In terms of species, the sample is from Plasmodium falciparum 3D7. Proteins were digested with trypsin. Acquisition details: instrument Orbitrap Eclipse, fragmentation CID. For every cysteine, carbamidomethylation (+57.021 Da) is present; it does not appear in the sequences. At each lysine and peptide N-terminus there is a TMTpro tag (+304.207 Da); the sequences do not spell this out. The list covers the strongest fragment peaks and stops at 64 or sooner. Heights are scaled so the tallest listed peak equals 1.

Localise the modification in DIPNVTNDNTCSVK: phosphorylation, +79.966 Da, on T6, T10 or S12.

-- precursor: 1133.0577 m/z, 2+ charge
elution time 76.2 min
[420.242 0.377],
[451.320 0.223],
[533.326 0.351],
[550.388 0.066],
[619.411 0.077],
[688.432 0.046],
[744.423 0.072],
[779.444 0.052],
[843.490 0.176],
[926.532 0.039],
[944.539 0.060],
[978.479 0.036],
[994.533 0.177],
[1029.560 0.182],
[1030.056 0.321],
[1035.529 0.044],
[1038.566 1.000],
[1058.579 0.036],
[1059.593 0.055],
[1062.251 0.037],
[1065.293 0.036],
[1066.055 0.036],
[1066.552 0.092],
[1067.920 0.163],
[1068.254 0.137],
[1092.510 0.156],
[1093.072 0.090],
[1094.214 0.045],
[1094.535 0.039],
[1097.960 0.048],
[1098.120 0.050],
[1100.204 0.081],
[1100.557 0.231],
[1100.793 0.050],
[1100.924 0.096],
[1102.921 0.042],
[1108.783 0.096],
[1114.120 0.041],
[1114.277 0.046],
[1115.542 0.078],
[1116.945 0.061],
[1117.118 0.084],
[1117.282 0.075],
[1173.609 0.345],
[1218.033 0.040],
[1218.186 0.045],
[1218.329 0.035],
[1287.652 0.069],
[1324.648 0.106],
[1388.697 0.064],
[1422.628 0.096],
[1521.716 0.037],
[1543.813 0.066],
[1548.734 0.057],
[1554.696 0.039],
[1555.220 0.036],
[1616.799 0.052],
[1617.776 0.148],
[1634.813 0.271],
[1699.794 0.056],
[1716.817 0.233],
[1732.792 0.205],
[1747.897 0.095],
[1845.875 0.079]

When tested against b10 at 1388.697 and b11 at 1548.734, the placement at S12 holds and the placement at T10 does not. The assignment to S12 agrees with y6 at 1092.510, b8 at 1173.609 and b9 at 1287.652, while the assignment to T6 does not. The site is S12, and the peptide is written DIPNVTNDNTCS[Phospho]VK.

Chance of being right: 99%
Peak identities: {"y1": 451.320, "y2": 550.388, "y6": 1092.510, "y9": 1422.628, "y12": 1732.792, "y13": 1845.875, "b1": 420.242, "b2": 533.326, "b4": 744.423, "b5": 843.490, "b6": 944.539, "b7": 1058.579, "b8": 1173.609, "b9": 1287.652, "b10": 1388.697, "b11": 1548.734, "y3-H3PO4": 619.411, "y4-H3PO4": 779.444, "y6-H3PO4": 994.533, "y9-H3PO4": 1324.648, "y12-H3PO4": 1634.813, "y13-H3PO4": 1747.897, "b6-H2O": 926.532, "b13-H3PO4": 1716.817}